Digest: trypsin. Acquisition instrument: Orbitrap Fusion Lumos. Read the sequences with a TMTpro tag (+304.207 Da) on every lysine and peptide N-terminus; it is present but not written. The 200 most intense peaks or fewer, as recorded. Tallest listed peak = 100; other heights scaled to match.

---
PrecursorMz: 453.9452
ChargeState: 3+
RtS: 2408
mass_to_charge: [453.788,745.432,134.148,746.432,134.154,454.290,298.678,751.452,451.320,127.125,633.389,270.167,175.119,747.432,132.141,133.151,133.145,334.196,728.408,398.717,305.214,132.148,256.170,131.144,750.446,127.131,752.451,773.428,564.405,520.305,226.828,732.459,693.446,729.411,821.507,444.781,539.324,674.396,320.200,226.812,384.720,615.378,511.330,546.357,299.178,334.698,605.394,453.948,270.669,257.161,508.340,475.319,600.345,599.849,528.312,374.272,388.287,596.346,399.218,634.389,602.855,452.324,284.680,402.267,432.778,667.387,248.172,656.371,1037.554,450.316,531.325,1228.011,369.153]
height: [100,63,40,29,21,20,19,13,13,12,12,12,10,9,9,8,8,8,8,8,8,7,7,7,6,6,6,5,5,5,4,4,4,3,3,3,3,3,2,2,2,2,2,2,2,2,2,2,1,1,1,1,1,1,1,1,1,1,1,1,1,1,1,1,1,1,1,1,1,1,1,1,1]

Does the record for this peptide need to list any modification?
Nope.

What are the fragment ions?
y1+ +K = 451.32, y2+ +L = 564.41, y3+ +E = 693.45, y5+ +GA = 821.51, b1+ +P = 402.27, b2+ +H = 539.32, b2++ = 270.17, b3+ +G = 596.35, b3++ = 298.68, b4+ +A = 667.39, b4++ = 334.20, b5++ +E = 398.72, a1+ = 374.27, a2+ = 511.33, p+++ = 453.95, cleaved tag = 305.21, reporter = 127.13, reporter = 127.13, reporter = 131.14, reporter = 132.14, reporter = 132.15, reporter = 133.15, reporter = 133.15, reporter = 134.15, reporter = 134.15, b2++ 13C = 270.67, b3++ 13C = 299.18, b4++ 13C = 334.70, b5++ 13C = 399.22, y1+ 13C = 452.32

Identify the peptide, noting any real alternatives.
PHGAELK, probability 99%

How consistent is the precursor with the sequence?
By calculation the m/z is 453.9462, which means an error of -2.2 ppm.